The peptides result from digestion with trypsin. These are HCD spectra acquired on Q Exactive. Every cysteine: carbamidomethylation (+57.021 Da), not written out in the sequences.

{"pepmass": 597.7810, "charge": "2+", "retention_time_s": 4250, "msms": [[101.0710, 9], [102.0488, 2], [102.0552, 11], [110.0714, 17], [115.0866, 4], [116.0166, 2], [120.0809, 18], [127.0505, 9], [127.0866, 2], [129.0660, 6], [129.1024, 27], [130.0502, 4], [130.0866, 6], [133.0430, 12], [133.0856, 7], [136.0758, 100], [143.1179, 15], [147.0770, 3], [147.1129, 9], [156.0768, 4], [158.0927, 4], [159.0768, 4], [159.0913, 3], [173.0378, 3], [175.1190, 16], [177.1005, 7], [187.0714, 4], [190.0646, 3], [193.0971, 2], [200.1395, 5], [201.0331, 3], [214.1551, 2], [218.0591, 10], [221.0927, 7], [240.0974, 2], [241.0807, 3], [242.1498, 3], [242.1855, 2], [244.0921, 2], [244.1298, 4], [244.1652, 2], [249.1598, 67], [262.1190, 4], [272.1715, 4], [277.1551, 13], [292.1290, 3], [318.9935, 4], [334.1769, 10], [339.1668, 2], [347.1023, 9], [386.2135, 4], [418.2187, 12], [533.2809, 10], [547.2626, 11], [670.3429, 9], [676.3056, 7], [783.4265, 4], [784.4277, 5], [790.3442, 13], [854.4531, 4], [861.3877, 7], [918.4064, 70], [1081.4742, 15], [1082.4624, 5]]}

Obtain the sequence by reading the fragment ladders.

Taking the precursor at m/z 597.7810 with its charge of 2+, we get a neutral mass of 1193.547 Da.

The y series is read from the C-terminus and starts from water plus a proton (19.018):
y1 175.1190: +156.1012 = R
y3 418.2187: +243.0997 = perhaps D + Q, or E + N, or G + W (order unknown)
y4 547.2626: +129.0439 = E
y5 676.3056: +129.0430 = E
y6 790.3442: +114.0386 = N
y7 861.3877: +71.0435 = A
y8 918.4064: +57.0187 = G
y9 1081.4742: +163.0678 = Y
Delta mass, final y ion to intact peptide (MH+): 113.08 = L/I

b series (read from the N-terminus; start 1.007, a proton):
b2 277.1551: +276.1478 = perhaps L/I + Y (order unknown)
b3 334.1769: +57.0218 = G

What the steps support is LYGANEE{243.0997}R; they leave the rest open. I and L are not distinguished.

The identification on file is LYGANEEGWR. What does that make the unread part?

Gap 243.0997 -> GW (243.101)
Whole peptide: calculated 1193.547 Da, measured 1193.547.

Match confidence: 99%
Peak identities: 136.0758 Y immonium; 918.4064 y8; 249.1598 a2; 175.1190 y1; 1081.4742 y9; 277.1551 b2; 790.3442 y6; 418.2187 y3; 102.0552 E immonium; 547.2626 y4; 334.1769 b3; 101.0710 int. GA-CO; 676.3056 y5; 221.0927 int. YG; 861.3877 y7; 129.0660 int. GA; 187.0714 int. EG; 158.0927 y1-NH3; 159.0768 int. EG-CO; 292.1290 int. YGA; 159.0913 W immonium; 244.0921 int. NE; 193.0971 int. YG-CO